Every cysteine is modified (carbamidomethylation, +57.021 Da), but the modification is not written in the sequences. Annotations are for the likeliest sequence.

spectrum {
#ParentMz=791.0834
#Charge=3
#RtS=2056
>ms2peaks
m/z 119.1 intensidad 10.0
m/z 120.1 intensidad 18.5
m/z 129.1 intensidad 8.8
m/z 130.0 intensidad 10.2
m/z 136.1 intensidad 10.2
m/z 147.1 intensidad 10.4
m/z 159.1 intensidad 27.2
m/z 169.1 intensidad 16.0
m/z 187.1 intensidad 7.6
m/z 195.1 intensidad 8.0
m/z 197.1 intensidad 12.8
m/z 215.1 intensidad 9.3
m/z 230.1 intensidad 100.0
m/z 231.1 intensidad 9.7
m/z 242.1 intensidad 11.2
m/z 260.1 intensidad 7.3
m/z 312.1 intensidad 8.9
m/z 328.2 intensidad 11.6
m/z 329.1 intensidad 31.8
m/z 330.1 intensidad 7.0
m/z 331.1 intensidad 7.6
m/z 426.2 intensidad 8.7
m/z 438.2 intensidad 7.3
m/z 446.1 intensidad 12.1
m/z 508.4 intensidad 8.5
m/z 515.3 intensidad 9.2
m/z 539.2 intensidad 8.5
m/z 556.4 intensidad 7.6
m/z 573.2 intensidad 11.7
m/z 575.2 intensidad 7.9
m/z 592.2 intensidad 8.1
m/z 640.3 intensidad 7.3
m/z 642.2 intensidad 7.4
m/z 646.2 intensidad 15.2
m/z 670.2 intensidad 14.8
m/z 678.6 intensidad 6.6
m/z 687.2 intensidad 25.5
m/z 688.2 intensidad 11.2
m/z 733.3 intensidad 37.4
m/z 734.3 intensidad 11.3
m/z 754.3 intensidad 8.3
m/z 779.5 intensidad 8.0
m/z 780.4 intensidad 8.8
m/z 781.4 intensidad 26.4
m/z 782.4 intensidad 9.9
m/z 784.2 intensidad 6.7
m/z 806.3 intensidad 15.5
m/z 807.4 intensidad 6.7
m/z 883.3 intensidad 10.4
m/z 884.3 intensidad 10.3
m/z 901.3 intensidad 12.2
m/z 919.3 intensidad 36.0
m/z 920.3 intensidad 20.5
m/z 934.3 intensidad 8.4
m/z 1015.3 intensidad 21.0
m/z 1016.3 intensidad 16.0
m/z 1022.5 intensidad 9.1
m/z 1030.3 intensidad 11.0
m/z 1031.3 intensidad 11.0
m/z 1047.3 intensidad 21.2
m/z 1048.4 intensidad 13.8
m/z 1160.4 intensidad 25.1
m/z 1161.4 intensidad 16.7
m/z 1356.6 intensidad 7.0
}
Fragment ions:
| m/z | ion |
|---|---|
| 147.1 | y1 +K |
| 260.1 | y2 +L |
| 331.1 | y3 +A |
| 446.1 | y4 +D |
| 575.2 | y5 +E |
| 646.2 | y6 +A |
| 733.3 | y7 +S |
| 919.3 | y8 +W |
| 1047.3 | y9 +Q |
| 1160.4 | y10 +L |
| 1356.6 | y12 +PV |
| 678.6 | y12 2+ |
| 230.1 | b2 +TQ |
| 329.1 | b3 +V |
| 426.2 | b4 +P |
| 539.2 | b5 +L |
| 640.3 | b6 +T |
| 754.3 | b7 +N |
| 1015.3 | b9 +FN |
| 242.1 | y2-H2O |
| 883.3 | b8-H2O |
| 901.3 | b8 or y8-H2O |
| 159.1 | imm. W |
| 734.3 | y7 M+1 |
| 920.3 | y8 M+1 |
| 1016.3 | b9 M+1 |
| 1048.4 | y9 M+1 |
| 1161.4 | y10 M+1 |
Best hit: TQVPLTNFNPVLQWSAEDALK
P(correct): 99%
Modifications: none | Elemental formula: C108H167N27O33 | Share of listed intensity explained: 57% | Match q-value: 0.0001 | Measured neutral mass: 2370.228 Da | Residues the ladder does not order: T1-Q2, F8-N9, P10-V11

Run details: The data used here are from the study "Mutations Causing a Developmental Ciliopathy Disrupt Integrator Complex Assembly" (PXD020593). The study covers Drosophila melanogaster and Homo sapiens. Recorded for this sample: strain: S2. The digestion used trypsin. Which instrument? Orbitrap Fusion. Fragments were measured at unit resolution, so match them within 0.5 m/z.